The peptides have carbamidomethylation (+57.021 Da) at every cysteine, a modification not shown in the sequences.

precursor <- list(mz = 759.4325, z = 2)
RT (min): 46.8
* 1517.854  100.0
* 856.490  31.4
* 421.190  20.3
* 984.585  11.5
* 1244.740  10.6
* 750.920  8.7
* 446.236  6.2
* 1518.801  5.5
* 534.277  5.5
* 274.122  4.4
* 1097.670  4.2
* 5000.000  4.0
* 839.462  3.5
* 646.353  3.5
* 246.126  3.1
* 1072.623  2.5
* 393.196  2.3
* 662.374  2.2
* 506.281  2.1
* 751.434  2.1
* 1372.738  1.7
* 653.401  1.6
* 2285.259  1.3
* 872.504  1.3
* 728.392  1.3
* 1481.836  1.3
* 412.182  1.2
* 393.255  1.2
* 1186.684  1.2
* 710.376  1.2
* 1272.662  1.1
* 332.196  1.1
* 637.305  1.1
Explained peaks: 332.196: y3, 446.236: y4, 646.353: y6, 856.490: y8, 984.585: y9, 1097.670: y10, 1244.740: y11, 274.122: b2, 421.190: b3, 534.277: b4, 662.374: b5, 872.504: b7, 1072.623: b9, 839.462: y8-NH3, 246.126: a2, 393.196: a3, 506.281: a4, 750.920: p-NH3++, 1517.854: p
Candidate peptides:
  CLFIKPLTVNQGK: high, 99%
Theoretical neutral mass: 1516.8436 Da; Error: +4.5 ppm; Share of listed intensity explained: 90%; Protein: type I protein arginine methyltransferase (IZO911_LOCUS36523, A0A815H4Q4); Measured neutral mass: 1516.850 Da

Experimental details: Sample species: Adineta vaga. Sample conditions: material: whole animal soluble protein extract. Proteins were subjected to digestion with trypsin. Instrument | timsTOF Pro.